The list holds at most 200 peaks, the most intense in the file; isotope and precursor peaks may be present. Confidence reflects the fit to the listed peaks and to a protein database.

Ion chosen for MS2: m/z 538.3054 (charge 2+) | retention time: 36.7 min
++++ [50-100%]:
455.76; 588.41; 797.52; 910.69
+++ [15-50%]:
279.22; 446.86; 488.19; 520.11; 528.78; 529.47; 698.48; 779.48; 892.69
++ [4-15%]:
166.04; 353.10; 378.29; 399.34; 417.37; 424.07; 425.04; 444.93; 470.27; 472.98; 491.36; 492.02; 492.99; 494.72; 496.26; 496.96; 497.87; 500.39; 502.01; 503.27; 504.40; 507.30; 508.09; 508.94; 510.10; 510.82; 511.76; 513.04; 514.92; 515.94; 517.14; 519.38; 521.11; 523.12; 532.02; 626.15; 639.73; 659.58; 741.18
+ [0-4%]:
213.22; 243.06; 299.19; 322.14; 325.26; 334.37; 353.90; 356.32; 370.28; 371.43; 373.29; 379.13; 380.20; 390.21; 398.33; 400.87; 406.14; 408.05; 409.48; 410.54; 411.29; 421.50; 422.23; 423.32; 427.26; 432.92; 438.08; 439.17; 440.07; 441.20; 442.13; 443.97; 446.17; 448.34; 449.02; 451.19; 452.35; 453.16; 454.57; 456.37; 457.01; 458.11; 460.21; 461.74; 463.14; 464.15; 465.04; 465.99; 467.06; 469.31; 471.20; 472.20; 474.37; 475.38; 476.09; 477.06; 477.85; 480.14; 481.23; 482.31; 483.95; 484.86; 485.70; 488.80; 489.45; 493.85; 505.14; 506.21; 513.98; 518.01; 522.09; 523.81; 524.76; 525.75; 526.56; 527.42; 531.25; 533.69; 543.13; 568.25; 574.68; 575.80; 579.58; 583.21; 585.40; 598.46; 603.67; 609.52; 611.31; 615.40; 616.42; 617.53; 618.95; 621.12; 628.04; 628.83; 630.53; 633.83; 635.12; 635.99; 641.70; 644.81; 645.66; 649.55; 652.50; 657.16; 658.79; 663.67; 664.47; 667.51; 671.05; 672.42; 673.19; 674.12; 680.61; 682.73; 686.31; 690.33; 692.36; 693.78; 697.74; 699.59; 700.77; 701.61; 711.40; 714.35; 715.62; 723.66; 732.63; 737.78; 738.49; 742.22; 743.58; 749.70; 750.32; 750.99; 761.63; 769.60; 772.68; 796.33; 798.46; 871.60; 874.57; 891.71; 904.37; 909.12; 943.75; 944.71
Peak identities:
166.04,y1
279.22,y2
378.29,y3
491.36,y4
588.41,y5
659.58,y6
417.37,b4
488.19,b5
698.48,b7
797.52,b8
910.69,b9
399.34,b4-H2O
470.27,b5-H2O
779.48,b8-H2O
892.69,b9-H2O
529.47,precursor-H2O^2+
379.13,y3 13C
471.20,b5-H2O 13C
699.59,b7 13C
798.46,b8 13C
First choice: ESSIAPIVIF
Confidence in the match: 99%
Runners-up: none
Modified residues: none
Monoisotopic mass: 1074.5961 Da
Backbone bonds with an ion: 6 of 9
Residues whose order the peaks leave open: E1-I4

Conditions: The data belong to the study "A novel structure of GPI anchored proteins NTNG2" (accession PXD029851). The sample was taken from Homo sapiens. HA-NTNG2 expressed in Expi293F cells, released by PI-PLC, affinity-purified, SDS-PAGE, in-gel chymotrypsin digestion; nano reversed-phase C18 LC-MS/MS on LTQ Orbitrap Velos. Recorded for this sample: strain: Expi293F; material: purified protein from PI-PLC-released cell supernatant; genotype: transient expression of HA-NTNG2; extract: HA affinity purification, in-gel chymotrypsin digest. The proteins underwent chymotrypsin digestion. Acquisition was done on LTQ Orbitrap Velos. The fragment scans are low resolution (about ±0.5 m/z).